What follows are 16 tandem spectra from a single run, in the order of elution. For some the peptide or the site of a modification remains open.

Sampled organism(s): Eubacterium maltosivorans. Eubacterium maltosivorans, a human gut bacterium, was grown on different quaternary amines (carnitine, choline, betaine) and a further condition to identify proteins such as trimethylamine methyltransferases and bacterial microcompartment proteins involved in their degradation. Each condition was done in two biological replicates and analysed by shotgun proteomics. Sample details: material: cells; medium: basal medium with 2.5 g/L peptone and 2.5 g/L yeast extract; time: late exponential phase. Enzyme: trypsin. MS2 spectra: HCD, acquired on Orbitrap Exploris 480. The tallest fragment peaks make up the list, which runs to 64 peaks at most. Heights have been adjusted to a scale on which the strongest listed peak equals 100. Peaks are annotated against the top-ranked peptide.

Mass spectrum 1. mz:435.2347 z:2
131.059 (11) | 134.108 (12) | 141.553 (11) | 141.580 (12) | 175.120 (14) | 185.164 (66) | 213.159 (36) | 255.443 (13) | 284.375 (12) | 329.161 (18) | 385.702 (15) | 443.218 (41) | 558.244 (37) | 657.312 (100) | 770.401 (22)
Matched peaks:
- 175.120: y1 +R
- 443.218: y3 +HM
- 558.244: y4 +D
- 657.312: y5 +V
- 329.161: y5^2
- 770.401: y6 +L
- 385.702: y6^2
- 213.159: b2 +VL
- 185.164: a2
Peptide matches:
  VLVDHMR: 99%
Modified residues: none | Calculated mass: 868.4589 Da | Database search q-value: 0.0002 | Measured neutral mass: 868.455 Da

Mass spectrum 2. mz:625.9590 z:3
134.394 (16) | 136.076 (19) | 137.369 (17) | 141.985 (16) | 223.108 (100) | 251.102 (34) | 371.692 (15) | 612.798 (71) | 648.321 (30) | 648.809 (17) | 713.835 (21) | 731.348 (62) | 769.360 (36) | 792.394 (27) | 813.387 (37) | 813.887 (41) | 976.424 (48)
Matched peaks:
- 612.798: y10^2
- 648.321: y11^2 +A
- 713.835: y12^2 +M
- 813.387: y14^2 +AQ
- 251.102: b2 +SY
- 769.360: y13-17^2
- 223.108: a2
- 136.076: immonium Y
- 813.887: y14^2 iso1
Peptide matches:
  SYAQMAPEEKNDISHR: 90%
Modified residues: none | Calculated mass: 1874.8581 Da | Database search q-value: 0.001 | Measured neutral mass: 1874.855 Da

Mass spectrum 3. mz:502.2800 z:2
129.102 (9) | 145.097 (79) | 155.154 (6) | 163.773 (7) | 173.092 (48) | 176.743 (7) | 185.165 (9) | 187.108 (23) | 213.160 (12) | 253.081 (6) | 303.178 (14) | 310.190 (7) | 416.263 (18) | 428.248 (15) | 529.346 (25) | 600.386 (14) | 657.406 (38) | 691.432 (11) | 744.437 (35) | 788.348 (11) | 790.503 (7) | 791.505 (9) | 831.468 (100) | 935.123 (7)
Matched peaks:
- 303.178: y3 +GAR
- 416.263: y4 +I
- 529.346: y5 +L
- 600.386: y6 +A
- 657.406: y7 +G
- 744.437: y8 +S
- 831.468: y9 +S
- 173.092: b2 +TA
- 145.097: a2
Peptide matches:
  TASSGALIGAR: 99%
Modified residues: none | Calculated mass: 1002.5458 Da | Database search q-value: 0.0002 | Measured neutral mass: 1002.545 Da

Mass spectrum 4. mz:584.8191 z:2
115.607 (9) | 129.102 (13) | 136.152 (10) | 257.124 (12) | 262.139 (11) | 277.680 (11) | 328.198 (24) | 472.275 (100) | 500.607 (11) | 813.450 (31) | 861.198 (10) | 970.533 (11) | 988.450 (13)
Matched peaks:
- 262.139: y2 +DK
- 472.275: y4 +PL
- 813.450: y7 +NNI
- 257.124: b4
- 129.102: y1-18
Peptide matches:
  AGAGVNNIPLDK: 90%
Modified residues: none | Calculated mass: 1167.6248 Da | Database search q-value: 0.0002 | Measured neutral mass: 1167.624 Da

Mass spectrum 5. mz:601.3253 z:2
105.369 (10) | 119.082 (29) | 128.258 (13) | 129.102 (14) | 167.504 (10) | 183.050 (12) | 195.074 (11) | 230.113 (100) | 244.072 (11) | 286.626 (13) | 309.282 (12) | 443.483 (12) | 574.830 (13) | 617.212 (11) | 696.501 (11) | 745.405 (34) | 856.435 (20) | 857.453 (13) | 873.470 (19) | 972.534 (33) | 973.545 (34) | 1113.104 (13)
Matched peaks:
- 745.405: y7
- 873.470: y8 +Q
- 972.534: y9 +V
- 230.113: b2 +TQ
- 129.102: y1-18
- 856.435: y8-17
- 973.545: y9 iso1
Peptide matches:
  TQVQGVEELAK: 90%
Modified residues: none | Calculated mass: 1200.6350 Da | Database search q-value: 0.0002 | Measured neutral mass: 1200.636 Da

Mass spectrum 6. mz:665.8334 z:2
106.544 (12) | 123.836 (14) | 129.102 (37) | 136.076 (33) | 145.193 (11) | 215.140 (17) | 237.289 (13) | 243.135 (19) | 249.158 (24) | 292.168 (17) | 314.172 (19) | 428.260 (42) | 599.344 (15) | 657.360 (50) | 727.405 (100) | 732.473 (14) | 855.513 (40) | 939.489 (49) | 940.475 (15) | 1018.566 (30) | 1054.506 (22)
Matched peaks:
- 599.344: y5
- 939.489: y8 +PEN
- 1054.506: y9 +D
- 249.158: a2
- 136.076: immonium Y
Peptide matches:
  LYDPENPVIDR: 90%
Modified residues: none | Calculated mass: 1329.6565 Da | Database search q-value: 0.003 | Measured neutral mass: 1329.652 Da
Probable second peptide in the scan: ELAYKGEIPGVR, 2+, precursor 666.37. Ions: b2 243.135, b3 314.172, y4 428.260, y7 727.405, y9 1018.566

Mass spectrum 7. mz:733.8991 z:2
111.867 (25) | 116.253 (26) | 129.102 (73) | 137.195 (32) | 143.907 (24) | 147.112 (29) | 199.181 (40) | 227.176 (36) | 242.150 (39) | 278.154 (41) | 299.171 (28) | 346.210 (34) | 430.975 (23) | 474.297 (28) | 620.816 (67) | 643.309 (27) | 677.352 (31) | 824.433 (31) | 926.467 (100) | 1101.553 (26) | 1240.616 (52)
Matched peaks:
- 147.112: y1 +K
- 278.154: y2 +M
- 926.467: y8
- 1240.616: y11 +ADK
- 620.816: y11^2
- 677.352: y12^2 +L
- 227.176: b2 +LL
- 129.102: y1-18
- 199.181: a2
Peptide matches:
  LLADKGYLESVMK: 90%
Modified residues: none | Calculated mass: 1465.7851 Da | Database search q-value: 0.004 | Measured neutral mass: 1465.784 Da

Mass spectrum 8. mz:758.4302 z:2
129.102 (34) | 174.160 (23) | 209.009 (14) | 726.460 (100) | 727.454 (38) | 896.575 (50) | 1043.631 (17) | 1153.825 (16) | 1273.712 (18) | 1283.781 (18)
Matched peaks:
- 726.460: y6
- 896.575: y8 +GI
- 1043.631: y9 +F
- 1273.712: y11 +TE
Peptide matches:
  IETEFGIPIVNKR: 90%
Modified residues: none | Calculated mass: 1514.8457 Da | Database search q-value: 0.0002 | Measured neutral mass: 1514.846 Da

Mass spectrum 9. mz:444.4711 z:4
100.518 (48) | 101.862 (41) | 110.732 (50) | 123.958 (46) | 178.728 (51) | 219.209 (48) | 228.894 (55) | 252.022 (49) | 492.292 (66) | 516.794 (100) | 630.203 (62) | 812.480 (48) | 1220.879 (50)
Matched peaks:
- 492.292: y4
- 516.794: y9^2
- 630.203: b5
Peptide matches:
  MHDMDIPESVKFIGR: 60%
Measured neutral mass: 1773.855 Da

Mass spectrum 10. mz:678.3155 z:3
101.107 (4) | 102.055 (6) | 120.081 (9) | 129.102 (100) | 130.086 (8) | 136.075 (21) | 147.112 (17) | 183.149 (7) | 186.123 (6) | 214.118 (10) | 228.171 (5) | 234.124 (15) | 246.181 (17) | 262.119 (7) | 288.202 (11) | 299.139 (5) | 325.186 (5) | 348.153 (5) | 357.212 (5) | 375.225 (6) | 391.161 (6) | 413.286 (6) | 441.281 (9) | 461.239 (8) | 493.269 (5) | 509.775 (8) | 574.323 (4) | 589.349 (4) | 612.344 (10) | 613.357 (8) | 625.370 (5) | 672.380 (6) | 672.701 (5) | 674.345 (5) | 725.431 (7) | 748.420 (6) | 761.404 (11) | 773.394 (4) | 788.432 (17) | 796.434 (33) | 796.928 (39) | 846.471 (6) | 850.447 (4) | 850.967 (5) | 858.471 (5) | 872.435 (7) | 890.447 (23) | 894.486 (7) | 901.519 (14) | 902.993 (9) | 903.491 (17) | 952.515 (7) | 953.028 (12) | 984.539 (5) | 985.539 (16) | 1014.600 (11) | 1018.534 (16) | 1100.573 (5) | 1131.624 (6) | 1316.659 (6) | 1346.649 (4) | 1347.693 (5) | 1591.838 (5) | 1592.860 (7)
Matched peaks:
- 147.112: y1 +K
- 612.344: y6
- 725.431: y7 +L
- 985.539: y9 +PY
- 493.269: y9^2
- 1100.573: y10 +D
- 1316.659: y12 +SE
- 262.119: b2 +NF
- 391.161: b3 +E
- 129.102: y1-18
- 130.086: y1-17
- 234.124: a2
- 101.107: immonium K
- 102.055: immonium E
- 120.081: immonium F
- 136.075: immonium Y
Peptide matches:
  NFEYYSEDPYLSGHLAK: 99%
Modified residues: none | Calculated mass: 2031.9214 Da | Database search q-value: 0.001 | Measured neutral mass: 2031.925 Da
Probable second peptide in the scan: KVNVPSYLIKEGDTIEVK, 3+, precursor 678.05. Ions: b2 228.171, y2 246.181, y3 375.225, b4 441.281, b6 625.370, y7 761.404, b7 788.432, y8 890.447, b8 901.519, b9 1014.600, y9 1018.534, y10 1131.624

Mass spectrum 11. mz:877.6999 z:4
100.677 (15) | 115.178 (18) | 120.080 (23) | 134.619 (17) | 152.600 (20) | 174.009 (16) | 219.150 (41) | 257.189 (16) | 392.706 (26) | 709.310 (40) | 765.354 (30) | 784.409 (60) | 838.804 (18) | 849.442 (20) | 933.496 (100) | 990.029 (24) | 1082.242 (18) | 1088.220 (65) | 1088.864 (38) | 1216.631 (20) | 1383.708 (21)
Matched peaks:
- 784.409: y7
- 392.706: y7^2
- 1383.708: y13
- 933.496: y17^2
- 990.029: y18^2 +I
- 1216.631: y23^2
- 765.354: b15^2
- 1088.220: b31^3
- 219.150: a2
- 120.080: immonium F
Peptide matches:
  VFDGMGRPTDGGPEIIPEKKLDINGSPMNPVAR: 60%
Measured neutral mass: 3506.770 Da

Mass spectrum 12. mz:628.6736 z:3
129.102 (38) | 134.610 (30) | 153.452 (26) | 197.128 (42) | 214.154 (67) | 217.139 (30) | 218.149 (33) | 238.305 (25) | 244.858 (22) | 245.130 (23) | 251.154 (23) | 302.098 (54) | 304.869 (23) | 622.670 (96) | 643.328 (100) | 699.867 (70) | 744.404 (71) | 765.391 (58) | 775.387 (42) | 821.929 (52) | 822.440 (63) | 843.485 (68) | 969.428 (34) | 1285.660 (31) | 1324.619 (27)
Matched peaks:
- 218.149: y2 +AK
- 1285.660: y11
- 643.328: y11^2
- 699.867: y12^2 +I
- 765.391: y13^2 +M
- 821.929: y14^2 +L
- 129.102: y1-18
- 775.387: b13-18^2
- 214.154: a2
- 622.670: precursor-18^3
- 245.130: internal-LM
Peptide matches:
  QILMISGVDRYYQVAK: 90%
Modified residues: none | Calculated mass: 1882.9975 Da | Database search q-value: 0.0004 | Measured neutral mass: 1882.999 Da

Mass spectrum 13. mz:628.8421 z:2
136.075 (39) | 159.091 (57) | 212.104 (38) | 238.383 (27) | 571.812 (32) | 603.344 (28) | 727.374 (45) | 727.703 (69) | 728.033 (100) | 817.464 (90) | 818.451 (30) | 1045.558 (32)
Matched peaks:
- 603.344: y5
- 817.464: y7 +TI
- 1045.558: y9 +DI
- 571.812: y10^2 +P
- 212.104: b2 +NP
Peptide matches:
  NPDITIEDLVK: 90%
Modified residues: none | Calculated mass: 1255.6660 Da | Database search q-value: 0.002 | Measured neutral mass: 1255.670 Da

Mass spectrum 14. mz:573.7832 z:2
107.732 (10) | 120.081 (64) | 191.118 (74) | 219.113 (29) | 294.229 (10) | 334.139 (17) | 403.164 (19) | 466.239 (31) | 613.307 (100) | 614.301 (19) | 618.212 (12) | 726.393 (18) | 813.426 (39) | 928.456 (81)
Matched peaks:
- 466.239: y4
- 613.307: y5 +F
- 726.393: y6 +I
- 813.426: y7 +S
- 928.456: y8 +D
- 219.113: b2 +AF
- 334.139: b3 +D
- 403.164: b4-18
- 191.118: a2
- 120.081: immonium F
Peptide matches:
  AFDSIFGYAR: 99%
Modified residues: none | Calculated mass: 1145.5506 Da | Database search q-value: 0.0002 | Measured neutral mass: 1145.552 Da

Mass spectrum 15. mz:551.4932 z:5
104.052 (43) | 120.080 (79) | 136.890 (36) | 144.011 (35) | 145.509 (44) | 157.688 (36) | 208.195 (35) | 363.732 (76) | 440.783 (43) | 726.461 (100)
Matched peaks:
- 726.461: y6
- 363.732: y6^2
- 104.052: immonium M
- 120.080: immonium F
Peptide matches:
  MAEHLVSQGERIETEFGIPIVNKR: 60%
Measured neutral mass: 2752.430 Da

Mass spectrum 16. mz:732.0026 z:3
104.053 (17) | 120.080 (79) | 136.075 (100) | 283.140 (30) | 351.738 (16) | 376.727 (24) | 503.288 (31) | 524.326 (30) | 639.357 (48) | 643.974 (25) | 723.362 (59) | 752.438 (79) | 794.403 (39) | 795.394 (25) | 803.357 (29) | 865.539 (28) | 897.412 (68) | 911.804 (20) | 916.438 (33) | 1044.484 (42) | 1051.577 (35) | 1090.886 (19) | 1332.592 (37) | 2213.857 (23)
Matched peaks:
- 503.288: y5
- 723.362: y7 +GY
- 794.403: y8 +A
- 897.412: y9 +C
- 1044.484: y10 +F
- 283.140: internal-PGQ
- 104.053: immonium M
- 120.080: immonium F
- 136.075: immonium Y
Peptide matches:
  SAYPGQITSNMFCAGYLEGGK: 90%
Modified residues: none | Calculated mass: 2192.9871 Da | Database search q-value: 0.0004 | Measured neutral mass: 2192.986 Da